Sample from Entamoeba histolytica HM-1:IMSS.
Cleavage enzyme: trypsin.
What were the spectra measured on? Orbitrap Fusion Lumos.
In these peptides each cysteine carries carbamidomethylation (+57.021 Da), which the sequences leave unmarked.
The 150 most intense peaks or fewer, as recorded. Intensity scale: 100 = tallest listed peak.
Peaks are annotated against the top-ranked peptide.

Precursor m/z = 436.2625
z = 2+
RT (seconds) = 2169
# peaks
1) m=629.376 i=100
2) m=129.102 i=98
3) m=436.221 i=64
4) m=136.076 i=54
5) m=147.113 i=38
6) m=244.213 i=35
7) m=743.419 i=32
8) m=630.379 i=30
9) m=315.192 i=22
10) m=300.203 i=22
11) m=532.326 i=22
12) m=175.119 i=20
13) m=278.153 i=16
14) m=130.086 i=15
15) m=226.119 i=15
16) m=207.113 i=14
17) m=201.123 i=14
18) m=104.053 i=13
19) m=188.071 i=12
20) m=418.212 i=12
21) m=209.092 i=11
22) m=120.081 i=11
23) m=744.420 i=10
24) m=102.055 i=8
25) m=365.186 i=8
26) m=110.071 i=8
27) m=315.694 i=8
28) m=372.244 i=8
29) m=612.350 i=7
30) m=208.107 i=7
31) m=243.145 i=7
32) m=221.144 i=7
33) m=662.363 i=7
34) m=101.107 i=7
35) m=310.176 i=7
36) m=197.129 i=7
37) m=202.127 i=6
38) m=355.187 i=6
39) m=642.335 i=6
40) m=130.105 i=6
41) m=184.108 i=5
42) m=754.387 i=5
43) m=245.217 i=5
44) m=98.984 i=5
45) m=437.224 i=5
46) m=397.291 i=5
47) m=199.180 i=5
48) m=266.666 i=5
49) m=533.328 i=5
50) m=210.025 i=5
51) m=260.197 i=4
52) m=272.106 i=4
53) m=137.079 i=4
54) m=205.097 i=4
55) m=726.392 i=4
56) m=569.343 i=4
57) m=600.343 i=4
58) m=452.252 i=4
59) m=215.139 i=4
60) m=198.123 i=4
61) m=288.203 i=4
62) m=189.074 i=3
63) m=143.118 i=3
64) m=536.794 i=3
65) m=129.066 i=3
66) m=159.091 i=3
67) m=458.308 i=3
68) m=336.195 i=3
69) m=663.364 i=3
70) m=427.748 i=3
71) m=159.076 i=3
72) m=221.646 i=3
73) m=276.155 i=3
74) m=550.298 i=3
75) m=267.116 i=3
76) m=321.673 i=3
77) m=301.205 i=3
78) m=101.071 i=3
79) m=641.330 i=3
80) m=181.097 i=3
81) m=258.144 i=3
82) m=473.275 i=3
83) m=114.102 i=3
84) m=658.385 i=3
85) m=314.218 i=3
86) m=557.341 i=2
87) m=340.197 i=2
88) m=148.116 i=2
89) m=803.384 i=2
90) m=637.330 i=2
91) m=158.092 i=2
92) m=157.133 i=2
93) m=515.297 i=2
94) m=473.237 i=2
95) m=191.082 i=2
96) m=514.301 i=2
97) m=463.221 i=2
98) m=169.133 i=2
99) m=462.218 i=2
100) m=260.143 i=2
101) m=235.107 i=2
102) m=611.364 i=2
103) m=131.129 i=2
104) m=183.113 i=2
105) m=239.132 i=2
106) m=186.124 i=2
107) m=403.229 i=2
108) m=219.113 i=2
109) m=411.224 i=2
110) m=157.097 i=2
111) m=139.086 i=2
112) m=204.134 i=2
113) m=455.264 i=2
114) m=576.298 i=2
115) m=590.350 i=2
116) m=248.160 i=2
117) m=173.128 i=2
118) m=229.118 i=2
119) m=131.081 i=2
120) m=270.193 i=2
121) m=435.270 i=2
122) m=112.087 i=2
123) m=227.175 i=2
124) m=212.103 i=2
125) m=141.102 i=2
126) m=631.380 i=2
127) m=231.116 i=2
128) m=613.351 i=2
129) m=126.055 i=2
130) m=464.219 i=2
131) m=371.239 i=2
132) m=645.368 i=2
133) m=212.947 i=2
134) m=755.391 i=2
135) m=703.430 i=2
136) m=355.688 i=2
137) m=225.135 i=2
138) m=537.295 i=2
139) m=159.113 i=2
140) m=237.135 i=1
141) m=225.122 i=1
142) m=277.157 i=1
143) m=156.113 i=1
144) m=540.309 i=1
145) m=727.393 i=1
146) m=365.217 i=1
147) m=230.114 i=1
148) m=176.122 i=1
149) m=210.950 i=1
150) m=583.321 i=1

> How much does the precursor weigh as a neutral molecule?
With 1.00728 as the proton mass, (m/z − 1.00728) × 2 = 870.510 Da.

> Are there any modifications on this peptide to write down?
None.

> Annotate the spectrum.
101.107 -> a(1), 112.087 -> imm. R-NH3, 120.081 -> imm. F, 158.092 -> y(1)-NH3, 175.119 -> y(1), 176.122 -> y(1) M+1, 225.135 -> b(2)-H2O, 226.119 -> b(2)-NH3, 243.145 -> b(2), 266.666 -> y(4) 2+, 270.193 -> y(2)-H2O, 288.203 -> y(2), 315.192 -> y(5) 2+, 315.694 -> y(5) 2+ M+1, 340.197 -> b(3), 427.748 -> precursor-NH3 2+, 455.264 -> int PPFL, 515.297 -> y(4)-NH3, 532.326 -> y(4), 533.328 -> y(4) M+1, 612.350 -> y(5)-NH3, 613.351 -> y(5)-NH3 M+1, 629.376 -> y(5), 630.379 -> y(5) M+1, 631.380 -> y(5) M+2, 726.392 -> y(6)-NH3, 727.393 -> y(6)-NH3 M+1, 743.419 -> y(6), 744.420 -> y(6) M+1

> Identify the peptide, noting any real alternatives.
KNPPFLR
P(correct): 98%

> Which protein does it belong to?
Guanine nucleotide regulatory protein, putative (EHI_004230, C4LYP7), residues 432 to 438.

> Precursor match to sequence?
That is an error of +3.3 ppm, since the calculated m/z is 436.2611.